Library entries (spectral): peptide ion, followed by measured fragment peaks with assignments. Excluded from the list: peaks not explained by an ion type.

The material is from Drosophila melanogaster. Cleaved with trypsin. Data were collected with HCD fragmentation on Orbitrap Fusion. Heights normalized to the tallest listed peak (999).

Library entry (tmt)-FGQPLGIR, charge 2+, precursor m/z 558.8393
112.087 36 <imm(R-17)>
120.081 93 <imm(F)>
158.092 86 <y1-17>
175.119 272 <y1>
230.170 999 <cleaved tag>
268.165 57 <int. PLG>
328.198 55 <y3-17>
377.239 35 <b1>
434.260 75 <b2>
534.323 114 <a3>
538.335 119 <y5-17>
555.361 87 <y5>
562.318 490 <b3>
740.442 110 <y7>
744.460 48 <a5>
772.454 85 <b5>
829.476 140 <b6>
Reliability: 99%

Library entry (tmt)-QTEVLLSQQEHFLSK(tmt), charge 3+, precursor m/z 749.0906
110.071 999 <imm(H)>
216.098 122 <int. SQ>
230.170 567 <cleaved tag>
239.113 44 <int. EH-28>
249.098 51 <int. EH-18>
257.124 46 <int. QQ>
257.139 97 <int. HF-28>
267.108 84 <int. EH>
285.134 145 <int. HF>
330.166 40 <int. TEV>
330.234 64 <a1>
344.156 48 <int. SQQ>
358.228 155 <b1>
376.276 246 <y1>
414.177 62 <int. EHF>
430.763 165 <y5^2>
459.277 95 <b2>
463.307 570 <y2>
560.324 63 <a3>
576.391 768 <y3>
588.318 535 <b3>
659.391 41 <a4>
687.386 709 <b4>
723.459 754 <y4>
761.907 79 <b11^2>
762.407 142 <b11^2 isotope>
772.475 60 <a5>
800.470 804 <b5>
860.519 275 <y5>
913.553 367 <b6>
971.548 48 <y6-18>
982.572 41 <b7-18>
989.560 88 <y6>
1000.585 122 <b7>
1001.591 131 <b7 isotope>
1100.597 43 <y7-17>
1110.630 44 <b8-18>
1111.634 56 <b8-18 isotope>
1128.646 101 <b8>
1332.704 60 <y9>
1333.705 76 <y9 isotope>
1385.743 124 <b10>
1386.748 156 <b10 isotope>
Reliability: 99%

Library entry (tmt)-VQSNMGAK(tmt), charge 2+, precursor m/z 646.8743
230.169 999 <cleaved tag>
301.243 125 <a1>
329.239 112 <b1>
376.276 249 <y1>
457.297 85 <b2>
504.334 63 <y3>
635.373 101 <y4>
638.365 76 <prec-17^2>
658.373 114 <b4>
749.415 59 <y5>
836.452 80 <y6>
846.433 61 <b6>
917.470 84 <b7>
964.507 146 <y7>
Reliability: 99%

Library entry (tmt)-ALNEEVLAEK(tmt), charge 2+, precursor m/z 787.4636
230.170 999 <cleaved tag>
301.207 142 <b1>
376.275 284 <y1>
414.292 54 <b2>
505.318 88 <y2>
528.335 37 <b3>
576.356 80 <y3>
657.377 48 <b4>
689.441 55 <y4>
885.488 71 <b6>
998.571 70 <b7>
1198.643 44 <b9>
1273.716 56 <y9>
Reliability: 99%